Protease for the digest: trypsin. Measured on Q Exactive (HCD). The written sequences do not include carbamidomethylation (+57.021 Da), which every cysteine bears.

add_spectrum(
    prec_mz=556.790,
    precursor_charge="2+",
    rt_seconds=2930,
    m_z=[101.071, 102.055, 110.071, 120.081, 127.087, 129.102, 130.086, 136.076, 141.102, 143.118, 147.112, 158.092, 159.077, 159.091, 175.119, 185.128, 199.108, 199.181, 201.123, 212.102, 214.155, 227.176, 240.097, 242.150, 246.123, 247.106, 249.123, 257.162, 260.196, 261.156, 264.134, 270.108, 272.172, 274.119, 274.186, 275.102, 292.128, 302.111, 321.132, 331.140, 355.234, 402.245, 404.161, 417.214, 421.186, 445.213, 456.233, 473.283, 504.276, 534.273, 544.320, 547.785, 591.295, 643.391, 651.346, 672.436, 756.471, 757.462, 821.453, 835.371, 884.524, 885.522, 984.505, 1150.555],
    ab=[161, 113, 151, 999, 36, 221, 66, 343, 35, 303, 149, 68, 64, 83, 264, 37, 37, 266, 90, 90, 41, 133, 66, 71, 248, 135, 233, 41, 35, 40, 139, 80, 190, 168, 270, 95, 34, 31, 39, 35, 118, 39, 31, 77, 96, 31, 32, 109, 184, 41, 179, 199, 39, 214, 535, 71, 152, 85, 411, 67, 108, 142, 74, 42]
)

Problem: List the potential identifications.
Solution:
- QYGIFTEVR, very high

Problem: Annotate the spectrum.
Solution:
| m/z | ion |
|---|---|
| 101.071 | a1 |
| 102.055 | Imm-E |
| 120.081 | Imm-F |
| 136.076 | Imm-Y |
| 158.092 | y1-NH3 |
| 175.119 | y1 |
| 249.123 | internal FT |
| 257.162 | y2-NH3 |
| 264.134 | a2 |
| 274.119 | b2-H2O |
| 274.186 | y2 |
| 275.102 | b2-NH3 |
| 292.128 | b2 |
| 331.140 | b3-H2O |
| 445.213 | b4-NH3 |
| 504.276 | y4 |
| 547.785 | precursor-H2O++ |
| 591.295 | b5-H2O |
| 651.346 | y5 |
| 821.453 | y7 |
| 984.505 | y8 |

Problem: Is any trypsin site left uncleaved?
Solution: No missed cleavages.

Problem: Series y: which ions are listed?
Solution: y1, y2, y4, y5, y7 and y8.